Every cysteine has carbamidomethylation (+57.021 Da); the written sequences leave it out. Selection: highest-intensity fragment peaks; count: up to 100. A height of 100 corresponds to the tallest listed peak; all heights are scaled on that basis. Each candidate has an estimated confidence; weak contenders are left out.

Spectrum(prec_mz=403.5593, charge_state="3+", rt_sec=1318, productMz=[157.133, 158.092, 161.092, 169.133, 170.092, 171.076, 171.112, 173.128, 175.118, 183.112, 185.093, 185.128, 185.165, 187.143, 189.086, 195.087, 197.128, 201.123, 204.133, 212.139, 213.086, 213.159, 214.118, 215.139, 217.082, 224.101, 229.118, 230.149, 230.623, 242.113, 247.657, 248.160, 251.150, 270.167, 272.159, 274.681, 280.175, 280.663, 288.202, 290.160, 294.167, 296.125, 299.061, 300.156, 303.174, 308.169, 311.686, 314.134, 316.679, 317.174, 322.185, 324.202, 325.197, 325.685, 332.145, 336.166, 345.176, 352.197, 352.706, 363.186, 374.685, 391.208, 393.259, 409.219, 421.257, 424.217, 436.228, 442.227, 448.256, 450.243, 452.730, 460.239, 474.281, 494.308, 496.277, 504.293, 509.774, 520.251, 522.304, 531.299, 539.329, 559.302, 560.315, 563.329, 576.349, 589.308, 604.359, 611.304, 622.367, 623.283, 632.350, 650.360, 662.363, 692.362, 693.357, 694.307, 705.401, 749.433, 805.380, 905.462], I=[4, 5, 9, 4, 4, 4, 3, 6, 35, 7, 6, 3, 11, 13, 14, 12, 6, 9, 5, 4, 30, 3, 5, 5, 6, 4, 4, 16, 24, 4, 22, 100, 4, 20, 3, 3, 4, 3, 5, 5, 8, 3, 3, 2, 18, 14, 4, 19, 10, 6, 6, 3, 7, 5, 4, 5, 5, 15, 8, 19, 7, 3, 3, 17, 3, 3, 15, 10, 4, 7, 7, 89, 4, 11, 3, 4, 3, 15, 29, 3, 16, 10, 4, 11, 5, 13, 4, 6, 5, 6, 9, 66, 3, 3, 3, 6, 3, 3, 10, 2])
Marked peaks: 248.160 is y2; 363.186 is y3; 460.239 is y4; 230.623 is y4++; 559.302 is y5; 215.139 is b2; 352.197 is b3; 409.219 is b4; 522.304 is b5; 650.360 is b6; 325.685 is b6++; 749.433 is b7; 230.149 is y2-H2O; 345.176 is y3-H2O; 442.227 is y4-H2O; 197.128 is b2-H2O; 391.208 is b4-H2O; 504.293 is b5-H2O; 632.350 is b6-H2O; 316.679 is b6-H2O++; 317.174 is b6-NH3++; 187.143 is a2; 324.202 is a3; 494.308 is a5; 622.367 is a6; 171.112 is int. GL; 185.093 is int. PD-CO; 189.086 is int. DT-CO; 195.087 is int. HG; 213.086 is int. PD; 217.082 is int. DT; 251.150 is int. LH; 296.125 is int. PDT-H2O; 308.169 is int. LHG; 314.134 is int. PDT; 421.257 is int. LHGL; 436.228 is int. HGLQ
Candidates:
- TLHGLQVPDTK (almost certain, 99%)
Calculated mass: 1207.6561 Da
Precursor mass error: -0.0 ppm
Backbone bonds with an ion: 8 of 10
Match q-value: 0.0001
Neutral mass: 1207.656 Da
Order taken from the database: T1-L2, T10-K11

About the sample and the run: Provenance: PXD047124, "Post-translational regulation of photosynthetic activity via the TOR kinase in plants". The sample was obtained from Nicotiana benthamiana. The study asks how TOR kinase regulates the chloroplast ppGpp synthase RSH3. Proteomic runs in Nicotiana benthamiana leaves test proximity labelling of proteins by TurboID-LST8 against a TurboID-YFP control (with or without co-expressed RSH3-GFP, 30 min or 2 h biotin). They also map phosphosites on immunoprecipitated RSH3 N-terminal region-GFP after TOR inhibition with AZD-8055 or a mock control. Sample conditions: material: leaf; treatment: biotin labelling; time: 2 h; extract: streptavidin enrichment of biotinylated proteins. Protease: trypsin. Instrument: Q Exactive; fragmentation: HCD.